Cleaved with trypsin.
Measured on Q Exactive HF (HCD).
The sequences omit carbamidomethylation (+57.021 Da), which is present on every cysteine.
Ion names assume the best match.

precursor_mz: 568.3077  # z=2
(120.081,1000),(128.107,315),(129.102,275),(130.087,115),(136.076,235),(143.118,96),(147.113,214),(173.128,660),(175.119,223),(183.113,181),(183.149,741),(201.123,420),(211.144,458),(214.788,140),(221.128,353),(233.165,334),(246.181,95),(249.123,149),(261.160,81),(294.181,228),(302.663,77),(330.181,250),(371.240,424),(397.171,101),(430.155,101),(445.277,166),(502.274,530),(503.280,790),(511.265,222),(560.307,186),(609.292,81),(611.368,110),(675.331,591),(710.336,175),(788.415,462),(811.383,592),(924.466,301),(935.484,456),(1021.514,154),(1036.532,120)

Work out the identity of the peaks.
147.113 is y(1) +K; 246.181 is y(2) +V; 445.277 is y(4) +AQ; 560.307 is y(5) +D; 675.331 is y(6) +D; 788.415 is y(7) +L; 935.484 is y(8) +F; 1036.532 is y(9) +T; 201.123 is b(2) +VT; 129.102 is y(1)-18; 130.087 is y(1)-17; 183.113 is b(2)-18; 330.181 is b(3)-18; 173.128 is a(2); 221.128 is TF-28 internal; 233.165 is FL-28 internal; 249.123 is TF internal; 261.160 is FL internal; 430.155 is DDAQ internal; 120.081 is imm F

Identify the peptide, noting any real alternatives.
* VTFLDDAQVK - 99%

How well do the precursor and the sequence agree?
Compared with the calculated m/z (568.3033), the error amounts to +7.7 ppm.